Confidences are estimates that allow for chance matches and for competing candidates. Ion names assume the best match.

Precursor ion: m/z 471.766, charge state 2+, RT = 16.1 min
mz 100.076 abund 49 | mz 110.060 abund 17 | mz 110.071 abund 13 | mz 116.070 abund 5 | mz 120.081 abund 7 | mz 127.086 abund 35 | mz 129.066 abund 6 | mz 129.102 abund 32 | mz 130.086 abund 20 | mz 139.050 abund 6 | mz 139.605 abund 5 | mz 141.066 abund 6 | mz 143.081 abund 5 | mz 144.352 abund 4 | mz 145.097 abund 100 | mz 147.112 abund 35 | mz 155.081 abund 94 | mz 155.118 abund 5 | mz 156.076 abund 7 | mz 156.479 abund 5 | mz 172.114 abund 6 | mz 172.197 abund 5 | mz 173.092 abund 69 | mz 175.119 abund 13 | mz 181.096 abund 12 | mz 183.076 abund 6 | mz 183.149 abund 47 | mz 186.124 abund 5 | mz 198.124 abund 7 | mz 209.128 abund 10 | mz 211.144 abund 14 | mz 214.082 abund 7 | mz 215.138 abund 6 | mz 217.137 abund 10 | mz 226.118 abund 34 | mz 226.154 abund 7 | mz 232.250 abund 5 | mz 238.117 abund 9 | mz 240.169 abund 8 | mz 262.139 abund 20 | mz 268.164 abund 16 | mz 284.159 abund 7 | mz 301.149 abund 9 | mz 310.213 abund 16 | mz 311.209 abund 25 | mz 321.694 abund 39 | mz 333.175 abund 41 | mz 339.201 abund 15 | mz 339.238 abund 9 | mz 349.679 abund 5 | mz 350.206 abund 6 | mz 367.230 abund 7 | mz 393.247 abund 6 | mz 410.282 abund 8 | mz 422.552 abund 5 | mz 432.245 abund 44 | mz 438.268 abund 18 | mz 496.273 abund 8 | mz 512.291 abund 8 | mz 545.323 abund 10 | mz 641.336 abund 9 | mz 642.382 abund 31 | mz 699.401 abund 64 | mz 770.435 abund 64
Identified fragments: 147.112 -> y1 | 262.139 -> y2 | 333.175 -> y3 | 432.245 -> y4 | 545.323 -> y5 | 642.382 -> y6 | 321.694 -> y6++ | 699.401 -> y7 | 350.206 -> y7++ | 770.435 -> y8 | 173.092 -> b2 | 301.149 -> b4 | 129.102 -> y1-H2O | 130.086 -> y1-NH3 | 155.081 -> b2-H2O | 226.118 -> b3-H2O | 145.097 -> a2 | 129.066 -> int(AG) | 183.149 -> int(PI-CO) | 211.144 -> int(PI) | 268.164 -> int(GPI) | 310.213 -> int(PIV) | 339.201 -> int(AGPI) | 367.230 -> int(GPIV) | 496.273 -> int(PIVAD)
Candidate: ATAGPIVADK [99%]
Chemical formula: C41H71N11O14 | Calculated mass: 941.5182 Da | Matched intensity: 69% | Cleavages seen: 8 of 9 | Protein match: proteasome endopeptidase complex (DASC09_032390, A0AAV5QMP8) | Location: 91-100 | Neutral mass: 941.517 Da | Residues whose order the peaks leave open: A1-T2

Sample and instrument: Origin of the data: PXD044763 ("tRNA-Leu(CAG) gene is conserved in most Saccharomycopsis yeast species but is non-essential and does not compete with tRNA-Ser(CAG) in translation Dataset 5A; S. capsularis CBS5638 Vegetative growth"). Material from Saccharomycopsis capsularis was analysed. Experimental condition: strain: CBS5638; material: cells; time: 3 days (vegetative growth); medium: YPD agar. Digestion: trypsin. These are HCD spectra acquired on Q Exactive.